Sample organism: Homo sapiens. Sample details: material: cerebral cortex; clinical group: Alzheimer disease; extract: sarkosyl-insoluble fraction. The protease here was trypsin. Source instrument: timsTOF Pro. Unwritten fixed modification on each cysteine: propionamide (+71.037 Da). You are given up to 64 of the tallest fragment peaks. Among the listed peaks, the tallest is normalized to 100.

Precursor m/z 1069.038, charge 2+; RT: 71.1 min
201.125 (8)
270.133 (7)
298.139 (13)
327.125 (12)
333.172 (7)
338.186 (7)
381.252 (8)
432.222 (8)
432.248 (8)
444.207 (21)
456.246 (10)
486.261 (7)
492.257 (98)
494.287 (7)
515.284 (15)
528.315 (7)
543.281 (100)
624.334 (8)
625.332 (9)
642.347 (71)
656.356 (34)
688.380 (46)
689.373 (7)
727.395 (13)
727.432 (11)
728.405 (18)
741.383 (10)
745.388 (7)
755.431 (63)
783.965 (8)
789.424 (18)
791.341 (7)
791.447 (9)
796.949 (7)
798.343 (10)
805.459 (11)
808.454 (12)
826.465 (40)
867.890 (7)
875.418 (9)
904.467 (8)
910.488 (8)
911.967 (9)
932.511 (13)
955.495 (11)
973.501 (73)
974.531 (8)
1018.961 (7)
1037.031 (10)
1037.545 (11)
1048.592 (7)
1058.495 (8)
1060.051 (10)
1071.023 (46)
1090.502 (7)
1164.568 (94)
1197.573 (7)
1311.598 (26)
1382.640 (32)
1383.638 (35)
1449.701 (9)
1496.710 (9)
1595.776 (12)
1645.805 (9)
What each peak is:
| m/z | ion |
|---|---|
| 338.19 | y2 |
| 492.26 | y4 |
| 688.38 | y6 |
| 789.42 | y7 |
| 904.47 | y8 |
| 1164.57 | y10 |
| 1311.60 | y11 |
| 1382.64 | y12 |
| 444.21 | b4 |
| 543.28 | b5 |
| 642.35 | b6 |
| 755.43 | b7 |
| 826.47 | b8 |
| 973.50 | b9 |
| 1449.70 | b13 |
| 1645.81 | b15 |
| 298.14 | b3-H2O |
| 624.33 | b6-H2O |
| 808.45 | b8-H2O |
| 955.50 | b9-H2O |
| 515.28 | a5 |
| 727.43 | a7 |
| 1037.03 | prec-CH4SO²⁺ |
| 1383.64 | y12 13C |
Call: VDTQVVLAM[+15.9949]PYDTPVPGYR 0.98
Mods: oxidation on M9; Molecular formula: C96H149N23O30S; Theoretical neutral mass: 2136.0561 Da; Intensity explained: 67%; Cleavages seen: 11 of 18; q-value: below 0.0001; Precursor neutral mass: 2136.061 Da